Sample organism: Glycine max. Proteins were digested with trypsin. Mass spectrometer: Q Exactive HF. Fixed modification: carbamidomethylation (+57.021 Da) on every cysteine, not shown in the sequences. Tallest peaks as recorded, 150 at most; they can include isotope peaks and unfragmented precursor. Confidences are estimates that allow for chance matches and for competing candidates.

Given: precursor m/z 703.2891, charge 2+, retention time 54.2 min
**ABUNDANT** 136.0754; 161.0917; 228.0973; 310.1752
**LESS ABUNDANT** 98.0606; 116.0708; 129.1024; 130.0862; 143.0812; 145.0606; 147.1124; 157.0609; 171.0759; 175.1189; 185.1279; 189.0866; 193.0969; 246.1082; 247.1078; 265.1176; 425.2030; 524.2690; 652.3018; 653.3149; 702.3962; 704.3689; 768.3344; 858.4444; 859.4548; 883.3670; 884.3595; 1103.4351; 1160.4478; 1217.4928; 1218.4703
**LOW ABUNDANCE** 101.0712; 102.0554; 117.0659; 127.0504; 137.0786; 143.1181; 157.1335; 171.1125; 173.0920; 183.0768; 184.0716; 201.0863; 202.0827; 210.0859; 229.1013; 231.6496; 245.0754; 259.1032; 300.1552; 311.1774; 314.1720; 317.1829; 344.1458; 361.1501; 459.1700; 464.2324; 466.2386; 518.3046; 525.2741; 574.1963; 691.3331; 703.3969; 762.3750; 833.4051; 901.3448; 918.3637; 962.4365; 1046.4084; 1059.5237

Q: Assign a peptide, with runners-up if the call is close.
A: TSGGGYDDEVDYK [confident]

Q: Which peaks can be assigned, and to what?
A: 147.1124 = y(1), 310.1752 = y(2), 425.2030 = y(3), 524.2690 = y(4), 653.3149 = y(5), 768.3344 = y(6), 883.3670 = y(7), 1217.4928 = y(11), 189.0866 = b(2), 246.1082 = b(3), 129.1024 = y(1)-H2O, 130.0862 = y(1)-NH3, 171.0759 = b(2)-H2O, 228.0973 = b(3)-H2O, 161.0917 = a(2), 117.0659 = int. SG-CO, 127.0504 = int. SG-H2O, 145.0606 = int. SG, 184.0716 = int. SGG-H2O, 202.0827 = int. SGG, 245.0754 = int. DE, 259.1032 = int. SGGG, 344.1458 = int. DEV, 459.1700 = int. DDEV, 102.0554 = immonium E, 136.0754 = immonium Y, 137.0786 = immonium Y isotope, 229.1013 = b(3)-H2O isotope, 311.1774 = y(2) isotope, 525.2741 = y(4) isotope

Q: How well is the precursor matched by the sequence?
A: The m/z should be 703.2913 in theory, so the error is -3.2 ppm.

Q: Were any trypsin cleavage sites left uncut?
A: No.